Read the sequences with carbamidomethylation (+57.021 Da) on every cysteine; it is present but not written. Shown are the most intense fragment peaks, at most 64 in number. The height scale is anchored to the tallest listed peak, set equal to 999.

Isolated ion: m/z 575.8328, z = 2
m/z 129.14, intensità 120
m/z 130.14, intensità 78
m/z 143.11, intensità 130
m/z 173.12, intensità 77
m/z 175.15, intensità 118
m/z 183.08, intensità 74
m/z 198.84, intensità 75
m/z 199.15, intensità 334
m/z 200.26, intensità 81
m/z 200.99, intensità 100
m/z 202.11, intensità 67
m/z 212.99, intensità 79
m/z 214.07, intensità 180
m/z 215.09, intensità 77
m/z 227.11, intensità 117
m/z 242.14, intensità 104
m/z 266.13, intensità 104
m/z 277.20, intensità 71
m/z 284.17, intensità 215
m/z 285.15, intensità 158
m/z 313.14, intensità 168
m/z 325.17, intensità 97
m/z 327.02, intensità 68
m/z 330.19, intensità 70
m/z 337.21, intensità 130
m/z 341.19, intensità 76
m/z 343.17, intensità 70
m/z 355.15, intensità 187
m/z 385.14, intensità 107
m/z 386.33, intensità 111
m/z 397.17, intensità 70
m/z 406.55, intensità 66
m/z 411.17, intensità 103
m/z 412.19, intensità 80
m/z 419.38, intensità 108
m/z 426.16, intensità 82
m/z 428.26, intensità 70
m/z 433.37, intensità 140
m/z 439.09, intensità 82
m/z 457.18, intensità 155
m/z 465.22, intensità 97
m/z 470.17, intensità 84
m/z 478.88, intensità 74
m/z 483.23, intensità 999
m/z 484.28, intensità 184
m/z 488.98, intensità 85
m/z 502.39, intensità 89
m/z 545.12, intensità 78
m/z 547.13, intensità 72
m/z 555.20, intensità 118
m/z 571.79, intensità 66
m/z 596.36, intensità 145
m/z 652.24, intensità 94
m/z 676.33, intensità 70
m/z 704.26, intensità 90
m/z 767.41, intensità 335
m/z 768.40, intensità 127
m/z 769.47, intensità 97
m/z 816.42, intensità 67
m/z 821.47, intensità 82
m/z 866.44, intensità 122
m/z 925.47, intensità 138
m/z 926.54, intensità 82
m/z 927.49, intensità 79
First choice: AAAAVLELQHK (confidence 99%)
Modified residues: none | Chemical formula: C51H87N15O15 | Mass error: +0.4 ppm | Matched intensity: 20% | Protein match: Glucose-6-phosphate isomerase (pgi, Q10XI2) | Neutral mass: 1149.651 Da | Residues whose order the peaks leave open: L6-L8, H10-K11
Fragment ions: {"129.14": "y1-18", "143.11": "b2", "214.07": "b3", "266.13": "y2-18", "284.17": "y2", "285.15": "b4", "412.19": "y3", "767.41": "y6", "768.40": "y6 iso1", "866.44": "y7"}

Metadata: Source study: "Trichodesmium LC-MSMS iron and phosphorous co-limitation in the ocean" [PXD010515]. The sample derives from Trichodesmium erythraeum IMS101. Protein cleavage by trypsin. Instrument = Orbitrap Fusion. Fragment m/z values are accurate only to about 0.5.